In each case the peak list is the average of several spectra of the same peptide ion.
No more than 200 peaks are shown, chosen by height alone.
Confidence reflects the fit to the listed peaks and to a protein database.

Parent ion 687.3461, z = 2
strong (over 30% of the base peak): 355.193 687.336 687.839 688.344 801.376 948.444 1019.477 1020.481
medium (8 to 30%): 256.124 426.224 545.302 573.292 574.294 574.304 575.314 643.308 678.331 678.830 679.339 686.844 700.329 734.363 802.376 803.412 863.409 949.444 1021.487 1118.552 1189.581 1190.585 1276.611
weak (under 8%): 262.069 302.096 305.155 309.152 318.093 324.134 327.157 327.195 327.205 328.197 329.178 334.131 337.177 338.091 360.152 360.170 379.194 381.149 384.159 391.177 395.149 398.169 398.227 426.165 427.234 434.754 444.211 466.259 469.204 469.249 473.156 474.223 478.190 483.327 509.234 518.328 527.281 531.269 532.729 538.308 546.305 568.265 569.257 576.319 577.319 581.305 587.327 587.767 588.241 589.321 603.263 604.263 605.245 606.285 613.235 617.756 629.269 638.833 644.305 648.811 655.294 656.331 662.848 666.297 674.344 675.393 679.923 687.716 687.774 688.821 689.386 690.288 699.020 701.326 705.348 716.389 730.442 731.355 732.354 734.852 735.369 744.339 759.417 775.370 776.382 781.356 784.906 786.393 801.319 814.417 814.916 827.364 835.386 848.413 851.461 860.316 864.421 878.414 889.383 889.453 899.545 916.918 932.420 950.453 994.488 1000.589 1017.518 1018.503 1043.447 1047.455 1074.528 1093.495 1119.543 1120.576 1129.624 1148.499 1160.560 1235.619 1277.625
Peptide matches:
1. PSAVAFTGSSFFR	firm
Modified residues: none
Formula: C64H92N16O18
Bond coverage: 9 of 12
Order not fixed by the main ion series: F11-R13
Fragment annotation: 469.249 [y3]; 643.308 [y5]; 700.329 [y6]; 801.376 [y7]; 948.444 [y8]; 1019.477 [y9]; 1118.552 [y10]; 1189.581 [y11]; 1276.611 [y12]; 256.124 [b3]; 355.193 [b4]; 426.224 [b5]; 573.292 [b6]; 674.344 [b7]; 731.355 [b8]; 305.155 [y2-NH3]; 337.177 [b4-H2O]; 656.331 [b7-H2O]; 327.195 [a4]; 398.227 [a5]; 545.302 [a6]; 678.331 [precursor-H2O^2+]; 687.336 [precursor^2+]; 329.178 [int. SAVA]; 469.204 [int. SSFF]; 427.234 [b5 iso1]; 546.305 [a6 iso1]; 574.304 [b6 iso1]; 644.305 [y5 iso1]; 678.830 [precursor-H2O^2+ iso1]; 679.339 [precursor-H2O^2+ iso2]; 687.839 [precursor^2+ iso1]; 688.344 [precursor^2+ iso2]; 701.326 [y6 iso1]; 802.376 [y7 iso1]; 949.444 [y8 iso1]; 950.453 [y8 iso2]; 1020.481 [y9 iso1]; 1021.487 [y9 iso2]; 1119.543 [y10 iso1]; 1190.585 [y11 iso1]; 1277.625 [y12 iso1]

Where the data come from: The sample derives from Zea mays. Fragmentation: CID.